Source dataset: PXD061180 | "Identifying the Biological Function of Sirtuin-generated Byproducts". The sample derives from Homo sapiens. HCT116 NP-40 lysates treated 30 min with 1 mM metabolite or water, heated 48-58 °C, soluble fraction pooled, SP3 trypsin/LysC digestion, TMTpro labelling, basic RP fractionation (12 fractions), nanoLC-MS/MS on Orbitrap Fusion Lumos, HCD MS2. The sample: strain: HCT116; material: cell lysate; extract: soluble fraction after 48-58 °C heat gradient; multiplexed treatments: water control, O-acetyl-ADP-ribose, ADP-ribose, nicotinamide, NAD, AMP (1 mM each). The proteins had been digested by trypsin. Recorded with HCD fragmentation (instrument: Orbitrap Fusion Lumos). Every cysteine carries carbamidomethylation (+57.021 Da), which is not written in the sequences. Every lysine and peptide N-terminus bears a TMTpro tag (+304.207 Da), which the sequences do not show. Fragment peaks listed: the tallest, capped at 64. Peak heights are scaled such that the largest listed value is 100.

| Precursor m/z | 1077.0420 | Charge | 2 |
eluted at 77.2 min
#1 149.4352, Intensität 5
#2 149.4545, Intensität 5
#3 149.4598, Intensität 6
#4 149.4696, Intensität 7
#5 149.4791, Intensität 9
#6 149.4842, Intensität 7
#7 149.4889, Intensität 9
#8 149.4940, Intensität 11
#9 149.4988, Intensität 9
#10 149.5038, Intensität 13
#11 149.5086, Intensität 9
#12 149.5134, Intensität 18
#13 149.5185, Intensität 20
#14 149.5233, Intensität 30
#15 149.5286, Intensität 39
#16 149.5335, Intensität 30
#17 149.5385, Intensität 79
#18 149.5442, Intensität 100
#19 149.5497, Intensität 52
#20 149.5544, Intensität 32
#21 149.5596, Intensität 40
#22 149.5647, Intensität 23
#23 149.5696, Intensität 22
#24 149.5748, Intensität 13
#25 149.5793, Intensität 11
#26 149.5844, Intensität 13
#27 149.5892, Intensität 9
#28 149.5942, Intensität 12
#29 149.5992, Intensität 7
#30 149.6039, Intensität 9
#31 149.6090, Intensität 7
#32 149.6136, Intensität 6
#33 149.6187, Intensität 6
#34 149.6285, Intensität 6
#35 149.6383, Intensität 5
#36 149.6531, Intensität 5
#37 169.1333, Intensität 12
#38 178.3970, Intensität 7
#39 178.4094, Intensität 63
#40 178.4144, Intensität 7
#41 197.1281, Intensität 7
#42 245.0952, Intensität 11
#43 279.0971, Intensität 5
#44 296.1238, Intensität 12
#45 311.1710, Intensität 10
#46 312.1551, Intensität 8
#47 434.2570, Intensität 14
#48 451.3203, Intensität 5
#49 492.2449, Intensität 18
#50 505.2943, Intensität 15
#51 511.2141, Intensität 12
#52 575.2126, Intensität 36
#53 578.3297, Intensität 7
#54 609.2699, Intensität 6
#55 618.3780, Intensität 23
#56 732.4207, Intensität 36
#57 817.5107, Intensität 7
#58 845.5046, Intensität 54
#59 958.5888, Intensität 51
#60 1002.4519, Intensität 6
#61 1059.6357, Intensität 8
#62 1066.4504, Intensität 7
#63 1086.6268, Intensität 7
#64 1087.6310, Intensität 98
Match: EAINLLEPM[+15.9949]TNDPVNY
Est. probability: 95%
Not ruled out: nothing close
Modified residues: oxidation on M9
Theoretical neutral mass: 2152.0683 Da
Share of listed intensity explained: 33%
Organism: Homo sapiens
Neutral mass: 2152.069 Da
Peptide ends: one end was not made by the enzyme
Order not fixed by the main ion series: P8-D12, P13-V14, N15-Y16
Interpreted peaks: y2 at 296.12, y4 at 492.24, y9 at 1066.45, b1 at 434.26, b2 at 505.29, b3 at 618.38, b4 at 732.42, b5 at 845.50, b6 at 958.59, b7 at 1087.63, y2-17 at 279.10, y9-64 at 1002.45, a5 at 817.51, a7 at 1059.64, int PVN at 311.17, int DPV at 312.16, int PM[+15.9949]TND at 575.21